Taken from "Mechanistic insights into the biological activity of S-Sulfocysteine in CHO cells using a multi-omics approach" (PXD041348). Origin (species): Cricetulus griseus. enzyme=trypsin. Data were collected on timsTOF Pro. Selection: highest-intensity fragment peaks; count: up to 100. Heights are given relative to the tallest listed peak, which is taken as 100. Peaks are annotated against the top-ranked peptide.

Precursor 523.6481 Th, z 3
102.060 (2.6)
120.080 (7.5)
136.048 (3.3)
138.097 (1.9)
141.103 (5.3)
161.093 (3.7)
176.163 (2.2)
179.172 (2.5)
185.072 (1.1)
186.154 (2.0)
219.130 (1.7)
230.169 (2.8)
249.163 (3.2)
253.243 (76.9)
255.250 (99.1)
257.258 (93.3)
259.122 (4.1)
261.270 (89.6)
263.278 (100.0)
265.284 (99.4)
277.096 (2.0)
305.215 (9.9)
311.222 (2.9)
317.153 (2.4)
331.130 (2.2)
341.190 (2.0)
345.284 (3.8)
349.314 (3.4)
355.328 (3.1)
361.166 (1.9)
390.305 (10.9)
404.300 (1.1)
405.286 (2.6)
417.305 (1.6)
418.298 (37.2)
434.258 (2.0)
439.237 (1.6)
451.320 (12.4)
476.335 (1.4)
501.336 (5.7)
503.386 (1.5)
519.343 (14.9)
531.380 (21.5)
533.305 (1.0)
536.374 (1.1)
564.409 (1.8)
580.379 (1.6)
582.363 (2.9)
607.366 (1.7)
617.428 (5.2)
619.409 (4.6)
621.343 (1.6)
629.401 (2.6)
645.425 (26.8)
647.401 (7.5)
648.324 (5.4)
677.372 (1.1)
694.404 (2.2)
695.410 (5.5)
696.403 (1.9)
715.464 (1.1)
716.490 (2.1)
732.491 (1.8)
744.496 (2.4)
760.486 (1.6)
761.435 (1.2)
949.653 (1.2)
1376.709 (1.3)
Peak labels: {"y1": 451.32, "y2": 582.36, "y3": 696.40, "b1": 418.30, "b2": 531.38, "b3": 645.43, "b4": 744.50, "a1": 390.31, "a2": 503.39, "a3": 617.43, "tag ion": 305.22}
Ranked matches:
#1 [TMTpro]-LLNVENMK[TMTpro] (90%)
Modified residues: a TMTpro tag on the N-terminus and a TMTpro tag on K8
Precursor error: -1.8 ppm
Share of listed intensity explained: 16%
Cleavages seen: 7 of 7
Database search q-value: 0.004
Protein match: TBC1 domain family member 15 (Tbc1d15, A0A8C2MJC3)
Residues: 315-322
Protein's organism: Cricetulus griseus
Residues the ladder does not order: none